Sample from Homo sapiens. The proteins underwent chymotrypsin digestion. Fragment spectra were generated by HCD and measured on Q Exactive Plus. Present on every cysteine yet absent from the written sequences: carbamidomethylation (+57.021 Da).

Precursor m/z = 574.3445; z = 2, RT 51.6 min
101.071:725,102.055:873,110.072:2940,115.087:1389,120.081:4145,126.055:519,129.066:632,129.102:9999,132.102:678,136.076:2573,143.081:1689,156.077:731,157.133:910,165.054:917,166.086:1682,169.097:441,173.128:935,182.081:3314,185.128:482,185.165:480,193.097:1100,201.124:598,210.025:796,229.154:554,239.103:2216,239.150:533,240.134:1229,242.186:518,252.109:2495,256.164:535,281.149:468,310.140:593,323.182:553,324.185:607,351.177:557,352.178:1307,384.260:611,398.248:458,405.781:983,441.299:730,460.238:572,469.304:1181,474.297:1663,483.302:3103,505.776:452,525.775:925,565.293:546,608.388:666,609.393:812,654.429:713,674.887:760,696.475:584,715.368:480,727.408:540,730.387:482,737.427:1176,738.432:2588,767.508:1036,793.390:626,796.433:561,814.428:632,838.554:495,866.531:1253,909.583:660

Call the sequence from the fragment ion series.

The precursor appears at m/z 574.3445 with charge 2+; its neutral mass is 1146.674 Da.

y series, read from the C-terminus, starting from water plus a proton (19.018):
y1 182.081: +163.063 = Y
y2 239.103: +57.022 = G
y3 310.140: +71.037 = A
y 565.293: +255.153 = perhaps R + V (order unknown)
From the final y ion to the full peptide (MH+): 582.39 = a stretch of undetermined residues

b ladder (N-terminus first), start = proton (1.007):
b2 143.081: +142.074 = a mass that would fit A + A
b3 256.164: +113.083 = L/I
b4 384.260: +128.096 = K
b 696.475: +312.215 = a mass that would fit R + R
b 767.508: +71.033 = A
b 838.554: +71.046 = A
b 909.583: +71.029 = A
Interval from the last b ion to the full peptide (MH+ less H2O): 220.09 = perhaps G + Y (order unknown)

From b 384.260, y 565.293 and the neutral mass: 199.14 = perhaps A + K (order unknown)
From b 696.475, y 565.293 and the neutral mass: 113.08 = L/I

From these steps alone: [142.074 Da]LK[199.14 Da]LAAAGY. L = Leu or Ile.

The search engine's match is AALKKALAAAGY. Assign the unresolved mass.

The gap of 142.074 is AA, calculated 142.074.
The gap of 199.14 is KA, calculated 199.132.
Total: 1146.676 Da calculated, 1146.674 Da from the precursor.

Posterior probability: 99%
Peak labels: 115.09 a2 | 136.08 Y immonium | 143.08 b2 | 182.08 y1 | 239.10 y2 | 256.16 b3 | 310.14 y3 | 384.26 b4 | 565.29 y6 | 696.48 b7 | 767.51 b8 | 838.55 b9 | 909.58 b10